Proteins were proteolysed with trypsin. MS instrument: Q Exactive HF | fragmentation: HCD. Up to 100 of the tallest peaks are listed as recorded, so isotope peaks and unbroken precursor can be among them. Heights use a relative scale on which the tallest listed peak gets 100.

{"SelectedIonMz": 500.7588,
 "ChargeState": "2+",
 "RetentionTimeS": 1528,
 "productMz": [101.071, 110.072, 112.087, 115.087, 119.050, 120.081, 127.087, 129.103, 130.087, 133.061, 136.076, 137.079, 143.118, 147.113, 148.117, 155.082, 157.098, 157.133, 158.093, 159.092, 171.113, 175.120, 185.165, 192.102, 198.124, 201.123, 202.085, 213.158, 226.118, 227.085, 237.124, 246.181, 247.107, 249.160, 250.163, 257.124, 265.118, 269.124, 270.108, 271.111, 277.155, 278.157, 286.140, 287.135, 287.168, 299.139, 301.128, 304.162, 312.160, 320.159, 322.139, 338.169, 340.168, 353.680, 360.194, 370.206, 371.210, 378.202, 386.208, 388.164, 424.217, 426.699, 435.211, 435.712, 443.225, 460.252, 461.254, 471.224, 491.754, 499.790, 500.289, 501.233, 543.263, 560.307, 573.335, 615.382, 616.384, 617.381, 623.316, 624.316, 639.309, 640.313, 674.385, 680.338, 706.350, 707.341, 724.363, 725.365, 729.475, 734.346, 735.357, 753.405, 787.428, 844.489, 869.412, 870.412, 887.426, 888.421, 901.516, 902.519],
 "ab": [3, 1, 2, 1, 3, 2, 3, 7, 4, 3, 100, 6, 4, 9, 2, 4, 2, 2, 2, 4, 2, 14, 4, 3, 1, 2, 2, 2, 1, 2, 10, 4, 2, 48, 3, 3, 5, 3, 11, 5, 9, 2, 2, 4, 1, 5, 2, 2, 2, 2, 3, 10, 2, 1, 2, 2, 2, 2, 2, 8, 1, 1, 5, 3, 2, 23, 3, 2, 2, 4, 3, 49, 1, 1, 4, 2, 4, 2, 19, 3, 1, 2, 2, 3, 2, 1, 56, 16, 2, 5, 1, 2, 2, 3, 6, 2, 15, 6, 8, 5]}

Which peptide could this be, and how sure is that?
1) LYTYGVER (prob. 0.99)

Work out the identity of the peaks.
| m/z | ion |
|---|---|
| 175.12 | y1 |
| 304.16 | y2 |
| 460.25 | y4 |
| 623.32 | y5 |
| 312.16 | y5²⁺ |
| 724.36 | y6 |
| 887.43 | y7 |
| 277.16 | b2 |
| 378.20 | b3 |
| 158.09 | y1-NH3 |
| 287.14 | y2-NH3 |
| 386.21 | y3-NH3 |
| 443.23 | y4-NH3 |
| 706.35 | y6-H2O |
| 707.34 | y6-NH3 |
| 353.68 | y6-H2O²⁺ |
| 869.41 | y7-H2O |
| 435.21 | y7-H2O²⁺ |
| 360.19 | b3-H2O |
| 249.16 | a2 |
| 491.75 | p-H2O²⁺ |
| 129.10 | int GV-CO |
| 157.10 | int GV |
| 237.12 | int YT-CO |
| 247.11 | int YT-H2O |
| 265.12 | int YT |
| 286.14 | int GVE |
| 320.16 | int YGV |
| 322.14 | int TYG |
| 112.09 | imm R-NH3 |
| 136.08 | imm Y |
| 137.08 | imm Y isotope |
| 250.16 | a2 isotope |
| 278.16 | b2 isotope |
| 435.71 | y7-H2O²⁺ isotope |
| 461.25 | y4 isotope |
| 624.32 | y5 isotope |
| 725.37 | y6 isotope |
| 870.41 | y7-H2O isotope |